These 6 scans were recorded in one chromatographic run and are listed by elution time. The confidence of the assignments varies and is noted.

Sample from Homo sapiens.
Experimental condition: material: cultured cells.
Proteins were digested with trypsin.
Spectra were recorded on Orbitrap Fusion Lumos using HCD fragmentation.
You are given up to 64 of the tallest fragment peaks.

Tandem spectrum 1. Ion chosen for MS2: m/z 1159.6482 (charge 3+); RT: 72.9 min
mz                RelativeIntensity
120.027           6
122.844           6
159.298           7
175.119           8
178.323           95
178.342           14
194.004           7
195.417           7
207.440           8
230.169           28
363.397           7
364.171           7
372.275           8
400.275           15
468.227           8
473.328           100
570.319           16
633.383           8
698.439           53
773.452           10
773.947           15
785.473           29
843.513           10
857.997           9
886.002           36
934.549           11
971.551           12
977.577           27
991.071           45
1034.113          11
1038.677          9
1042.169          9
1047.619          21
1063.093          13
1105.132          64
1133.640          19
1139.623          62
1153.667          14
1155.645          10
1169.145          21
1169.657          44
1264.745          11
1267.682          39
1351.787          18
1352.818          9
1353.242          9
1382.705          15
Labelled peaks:
y2 473.328
y4 698.439
y5 785.473
y7 971.551
y9 1139.623
y9++ 570.319
y11 1267.682
y12 1382.705
y20++ 1063.093
b2 400.275
b8 1038.677
b10 1264.745
b11 1351.787
b13++ 773.452
b16++ 886.002
b17++ 934.549
b18++ 991.071
b19++ 1047.619
b20++ 1105.132
b21++ 1133.640
b22++ 1169.145
a2 372.275
intact tag 230.169
b13++ M+1 773.947
b22++ M+1 1169.657
Suggested sequence: [TMT6plex]-GLLAQGLRPESPPPAGPLLN[Deamidated]GAPAGESPQPK[TMT6plex] with an M+1 precursor - 90%
Source protein: Protein Niban 2 (NIBAN2, Q96TA1)
Protein's organism: Homo sapiens
Precursor neutral mass: 3475.923 Da (M+1 peak)

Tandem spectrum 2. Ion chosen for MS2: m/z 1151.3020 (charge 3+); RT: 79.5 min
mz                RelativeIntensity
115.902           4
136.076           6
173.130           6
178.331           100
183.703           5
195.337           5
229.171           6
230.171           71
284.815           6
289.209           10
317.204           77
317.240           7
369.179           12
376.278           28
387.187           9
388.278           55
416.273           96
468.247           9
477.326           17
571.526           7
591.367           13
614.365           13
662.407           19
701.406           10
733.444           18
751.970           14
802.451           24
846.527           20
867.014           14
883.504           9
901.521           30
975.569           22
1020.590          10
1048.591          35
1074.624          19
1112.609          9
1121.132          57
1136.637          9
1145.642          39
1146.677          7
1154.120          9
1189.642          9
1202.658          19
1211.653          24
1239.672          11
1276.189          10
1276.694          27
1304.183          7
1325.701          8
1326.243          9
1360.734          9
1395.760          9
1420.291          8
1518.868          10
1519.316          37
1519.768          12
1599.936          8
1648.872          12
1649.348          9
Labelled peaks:
y1 376.278
y2 477.326
y3 591.367
y4 662.407
y5 733.444
y6 846.527
y7 975.569
y8 1074.624
y10++ 751.970
y12++ 867.014
y18++ 1121.132
y19++ 1202.658
y20++ 1276.189
b1 317.204
b2 416.273
b4 614.365
b5 701.406
b6 802.451
b7 901.521
b8 1048.591
b9 1211.653
b18++ 1154.120
b19++ 1189.642
y16-NH3++ 1020.590
y18-NH3++ 1112.609
b7-H2O 883.504
a1 289.209
a2 388.278
precursor-NH3+++ 1145.642
PTST internal 387.187
Imm-Y 136.076
intact tag 230.171
y20++ M+1 1276.694
Suggested sequence: [TMT6plex]-SVPTSTVFYPSD[Dehydrated]GVATEK[TMT6plex]AVELAANTK[TMT6plex] - 45%; [TMT6plex]-SVPTSTVFYPS[Dehydrated]DGVATEK[TMT6plex]AVELAANTK[TMT6plex] - 35%
Precursor neutral mass: 3450.884 Da

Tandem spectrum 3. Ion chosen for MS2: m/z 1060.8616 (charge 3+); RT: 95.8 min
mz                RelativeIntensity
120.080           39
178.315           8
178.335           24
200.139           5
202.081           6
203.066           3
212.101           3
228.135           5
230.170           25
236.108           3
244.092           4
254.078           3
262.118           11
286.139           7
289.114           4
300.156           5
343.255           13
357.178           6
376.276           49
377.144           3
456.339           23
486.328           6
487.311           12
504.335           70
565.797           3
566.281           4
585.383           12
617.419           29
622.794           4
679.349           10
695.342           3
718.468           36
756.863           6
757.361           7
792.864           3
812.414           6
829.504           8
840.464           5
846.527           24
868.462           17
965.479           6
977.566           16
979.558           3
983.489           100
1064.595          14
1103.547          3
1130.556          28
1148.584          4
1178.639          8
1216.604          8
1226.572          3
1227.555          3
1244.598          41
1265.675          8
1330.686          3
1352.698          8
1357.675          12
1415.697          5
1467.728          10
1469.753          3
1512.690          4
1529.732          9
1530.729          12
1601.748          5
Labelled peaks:
y1 376.276
y2 504.335
y3 617.419
y4 718.468
y5 846.527
y6 977.566
y7 1064.595
y8 1178.639
y9 1265.675
y10 1352.698
y11 1467.728
b1 343.255
b2 456.339
b3 585.383
b6 868.462
b7 983.489
b8 1130.556
b9 1244.598
b10 1357.675
b12 1529.732
y2-H2O 486.328
y2-NH3 487.311
y5-NH3 829.504
b7-H2O 965.479
a6 840.464
a9 1216.604
NL-CO internal 200.139
SN internal 202.081
DS internal 203.066
NL internal 228.135
GDA internal 244.092
FN internal 262.118
LGD internal 286.139
SSN internal 289.114
DAL internal 300.156
LGDA internal 357.178
DFN internal 377.144
Imm-F 120.080
intact tag 230.170
b12 M+1 1530.729
Suggested sequence: [TMT6plex]-LLED[Dehydrated]GEDFNLGDALDSSNSMQTIQK[TMT6plex] - 70%; [TMT6plex]-LLEDGE[Dehydrated]DFNLGDALDSSNSMQTIQK[TMT6plex] - 15%
Source protein: Keratin, type I cytoskeletal 18 (KRT18, P05783)
Protein's organism: Homo sapiens
Precursor neutral mass: 3179.563 Da

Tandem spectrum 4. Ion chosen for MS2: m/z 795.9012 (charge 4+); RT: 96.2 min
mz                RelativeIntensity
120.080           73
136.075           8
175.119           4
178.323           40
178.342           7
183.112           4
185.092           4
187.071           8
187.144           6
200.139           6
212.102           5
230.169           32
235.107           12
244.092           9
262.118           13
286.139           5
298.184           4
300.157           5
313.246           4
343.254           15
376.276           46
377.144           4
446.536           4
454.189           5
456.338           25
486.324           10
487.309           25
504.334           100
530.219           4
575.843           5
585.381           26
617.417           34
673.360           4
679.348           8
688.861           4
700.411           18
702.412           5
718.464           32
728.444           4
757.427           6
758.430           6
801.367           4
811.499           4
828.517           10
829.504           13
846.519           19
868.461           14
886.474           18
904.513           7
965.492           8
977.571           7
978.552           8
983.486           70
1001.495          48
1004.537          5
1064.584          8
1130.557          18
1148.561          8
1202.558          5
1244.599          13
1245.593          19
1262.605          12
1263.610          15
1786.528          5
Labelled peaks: nothing assigned
Suggested sequence: unassigned
Precursor neutral mass: 3179.576 Da

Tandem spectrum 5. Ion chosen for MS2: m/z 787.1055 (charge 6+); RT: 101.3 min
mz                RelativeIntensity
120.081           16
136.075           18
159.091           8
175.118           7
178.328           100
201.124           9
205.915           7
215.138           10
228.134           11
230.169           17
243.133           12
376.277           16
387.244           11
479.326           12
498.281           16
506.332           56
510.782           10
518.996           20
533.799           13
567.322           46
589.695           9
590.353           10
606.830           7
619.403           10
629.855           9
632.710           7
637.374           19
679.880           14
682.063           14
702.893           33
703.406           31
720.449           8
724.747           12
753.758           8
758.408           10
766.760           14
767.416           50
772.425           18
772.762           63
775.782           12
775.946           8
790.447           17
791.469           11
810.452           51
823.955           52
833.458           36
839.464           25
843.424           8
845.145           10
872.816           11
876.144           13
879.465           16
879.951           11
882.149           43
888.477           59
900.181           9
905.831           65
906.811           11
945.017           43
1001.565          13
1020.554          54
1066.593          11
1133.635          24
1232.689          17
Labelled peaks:
y1 175.118
y6++ 479.326
y8+++ 387.244
y9++ 637.374
y10++ 702.893
y11++ 767.416
y12++ 823.955
y13++ 888.477
y14++ 945.017
y15++ 1001.565
b5++ 506.332
b8+++ 518.996
b10+++ 589.695
b11+++ 632.710
b13+++ 724.747
b14+++ 753.758
b15+++ 772.762
b16+++ 810.452
b17+++ 839.464
b18+++ 882.149
b19+++ 905.831
y11-H2O++ 758.408
y13-H2O++ 879.465
y13-NH3++ 879.951
b7-H2O++ 590.353
IS internal 201.124
LE-CO internal 215.138
LE internal 243.133
Imm-F 120.081
intact tag 230.169
Suggested sequence: [TMT6plex]-IVK[TMT6plex]PN[Deamidated]GEK[TMT6plex]PDEFESGISQALLELEMNSDLK[TMT6plex]AQLR with an M+1 precursor - 90%
Source protein: Small ribosomal subunit protein eS7 (RPS7, P62081)
Protein's organism: Homo sapiens
Precursor neutral mass: 4716.589 Da (M+1 peak)

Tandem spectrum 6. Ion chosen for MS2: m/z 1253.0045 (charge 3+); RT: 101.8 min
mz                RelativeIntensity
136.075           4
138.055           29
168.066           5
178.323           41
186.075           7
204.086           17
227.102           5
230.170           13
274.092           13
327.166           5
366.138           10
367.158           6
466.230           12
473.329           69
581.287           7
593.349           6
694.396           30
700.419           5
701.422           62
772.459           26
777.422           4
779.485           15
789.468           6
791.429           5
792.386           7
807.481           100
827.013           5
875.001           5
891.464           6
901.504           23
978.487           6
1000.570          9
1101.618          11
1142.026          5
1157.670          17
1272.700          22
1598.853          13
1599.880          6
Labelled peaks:
y2 473.329
y4 701.422
y5 772.459
y6 901.504
y7 1000.570
y8 1101.618
b2 593.349
b3 694.396
b4 807.481
b8 1157.670
b9 1272.700
b12 1598.853
b4-H2O 789.468
b12-NH3++ 791.429
a4 779.485
PE internal 227.102
PTQ internal 327.166
PPGVD internal 466.230
Imm-Y 136.075
intact tag 230.170
Suggested sequence: [TMT6plex]-K[Lactyl]YTLPPGVDPTQVSSSLSPEGTLTVEAPMPK[TMT6plex] - 40%
Precursor neutral mass: 3755.992 Da